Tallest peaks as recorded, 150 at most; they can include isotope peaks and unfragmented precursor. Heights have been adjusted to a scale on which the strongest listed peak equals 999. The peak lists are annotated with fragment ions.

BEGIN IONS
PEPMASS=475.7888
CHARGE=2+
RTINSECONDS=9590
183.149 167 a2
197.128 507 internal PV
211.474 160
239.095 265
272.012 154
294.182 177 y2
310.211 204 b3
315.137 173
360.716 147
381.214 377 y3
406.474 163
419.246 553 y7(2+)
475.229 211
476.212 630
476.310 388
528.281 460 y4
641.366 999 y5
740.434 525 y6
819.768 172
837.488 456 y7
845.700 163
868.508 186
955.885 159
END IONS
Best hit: LPVIFSFK (firm)
Theoretical neutral mass: 949.5637 Da
Source protein: ABC-type export system, membrane fusion protein (CT0553, Q8KEX9)
Position in protein: 282-289
Taxon: Chlorobaculum tepidum
Precursor neutral mass: 949.563 Da
Peptide ends: one end was not made by the enzyme
Residues the ladder does not order: F7-K8

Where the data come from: organism=Chlorobaculum tepidum TLS. The sample: material: whole cell lysate; time: 40 hours post incubation. Cleavage enzyme: trypsin. Fragmented by HCD.